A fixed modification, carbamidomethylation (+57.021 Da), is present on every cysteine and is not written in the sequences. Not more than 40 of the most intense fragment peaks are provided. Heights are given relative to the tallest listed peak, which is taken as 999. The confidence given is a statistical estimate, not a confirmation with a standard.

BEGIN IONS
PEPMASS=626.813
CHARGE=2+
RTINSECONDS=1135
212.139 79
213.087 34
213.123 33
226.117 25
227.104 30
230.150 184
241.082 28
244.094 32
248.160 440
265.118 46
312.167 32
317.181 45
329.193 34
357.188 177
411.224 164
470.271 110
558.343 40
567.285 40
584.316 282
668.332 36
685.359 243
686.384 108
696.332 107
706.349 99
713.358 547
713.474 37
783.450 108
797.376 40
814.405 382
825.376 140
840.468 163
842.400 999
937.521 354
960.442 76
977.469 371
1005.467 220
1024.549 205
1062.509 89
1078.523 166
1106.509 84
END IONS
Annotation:
248.160 y2 +TK
411.224 y3 +Y
357.188 b3 +RAE
470.271 b4 +L
584.316 b5 +N
713.358 b6 +E
842.400 b7 +E
1005.467 b8 +Y
1106.509 b9 +T
230.150 y2-H2O
567.285 b5-NH3
696.332 b6-NH3
825.376 b7-NH3
329.193 a3
685.359 a6
814.405 a7
977.469 a8
1078.523 a9
244.094 internal NE
265.118 internal YT
Sequences that fit: {"RAELNEEYTK": 0.99}
Chemical formula: C53H85N15O20
Calculated monoisotopic mass: 1251.6095 Da
Source protein: Uncharacterized protein (LMXM_07_1110, E9ALD0)
Position in protein: 33-42
Likely co-fragmented peptide: TKSPGPGAQAALR, 2+, precursor 627.35. Ions: b3 317.181, y8 783.450, y9 840.468, y10 937.521, y11 1024.549

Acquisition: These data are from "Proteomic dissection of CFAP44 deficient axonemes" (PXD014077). Sample origin: Leishmania mexicana MHOM/GT/2001/U1103. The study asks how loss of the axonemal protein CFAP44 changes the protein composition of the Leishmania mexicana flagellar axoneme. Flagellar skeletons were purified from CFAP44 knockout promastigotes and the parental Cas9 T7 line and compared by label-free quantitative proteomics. Proteolysis was carried out with trypsin. Instrument: Q Exactive; fragmentation: HCD.